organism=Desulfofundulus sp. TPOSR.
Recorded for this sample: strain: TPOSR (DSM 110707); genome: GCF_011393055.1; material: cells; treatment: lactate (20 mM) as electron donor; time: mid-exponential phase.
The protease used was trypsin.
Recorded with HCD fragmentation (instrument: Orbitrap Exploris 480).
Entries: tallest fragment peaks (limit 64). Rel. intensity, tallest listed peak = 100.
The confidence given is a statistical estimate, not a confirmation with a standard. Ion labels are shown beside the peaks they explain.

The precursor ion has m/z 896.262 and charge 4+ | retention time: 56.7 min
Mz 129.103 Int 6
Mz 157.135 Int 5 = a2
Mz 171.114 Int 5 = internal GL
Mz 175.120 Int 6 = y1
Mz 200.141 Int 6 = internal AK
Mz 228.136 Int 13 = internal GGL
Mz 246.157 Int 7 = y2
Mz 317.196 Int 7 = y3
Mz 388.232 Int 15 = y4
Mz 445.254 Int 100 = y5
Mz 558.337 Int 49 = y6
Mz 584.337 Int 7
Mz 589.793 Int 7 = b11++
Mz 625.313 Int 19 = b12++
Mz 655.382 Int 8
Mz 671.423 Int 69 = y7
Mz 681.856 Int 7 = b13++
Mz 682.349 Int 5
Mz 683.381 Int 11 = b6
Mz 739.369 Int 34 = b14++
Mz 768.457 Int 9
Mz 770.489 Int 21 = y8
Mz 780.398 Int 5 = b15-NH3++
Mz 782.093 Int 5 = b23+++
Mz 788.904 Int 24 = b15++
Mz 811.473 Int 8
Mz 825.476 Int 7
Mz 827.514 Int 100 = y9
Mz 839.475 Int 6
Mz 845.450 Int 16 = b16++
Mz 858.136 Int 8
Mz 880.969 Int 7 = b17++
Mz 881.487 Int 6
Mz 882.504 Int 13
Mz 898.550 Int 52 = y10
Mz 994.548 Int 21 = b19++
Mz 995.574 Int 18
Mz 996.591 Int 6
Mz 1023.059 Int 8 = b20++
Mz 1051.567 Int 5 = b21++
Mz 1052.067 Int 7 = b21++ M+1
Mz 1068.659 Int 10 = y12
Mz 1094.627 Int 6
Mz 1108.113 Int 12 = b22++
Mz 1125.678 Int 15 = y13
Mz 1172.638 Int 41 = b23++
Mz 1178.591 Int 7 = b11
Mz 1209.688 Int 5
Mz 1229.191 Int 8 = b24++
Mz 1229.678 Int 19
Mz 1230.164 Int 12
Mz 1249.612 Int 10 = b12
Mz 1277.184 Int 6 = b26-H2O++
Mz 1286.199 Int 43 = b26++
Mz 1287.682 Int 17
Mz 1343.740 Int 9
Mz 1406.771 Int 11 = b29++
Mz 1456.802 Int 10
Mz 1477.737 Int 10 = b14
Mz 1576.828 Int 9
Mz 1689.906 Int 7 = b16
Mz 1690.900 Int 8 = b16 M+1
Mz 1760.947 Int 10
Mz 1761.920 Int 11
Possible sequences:
1. ALEVNRPDPADALDVLAKVGGLEIGGLAGVILGAAAR, almost certain, 99%
Modifications: none; Molecular formula: C158H269N45O49; Intensity explained: 79%; Bonds covered: 26 of 36; Protein match: Nicotinate-nucleotide--dimethylbenzimidazole phosphoribosyltransferase (cobT, A0A1M6EZJ1); Measured neutral mass: 3581.019 Da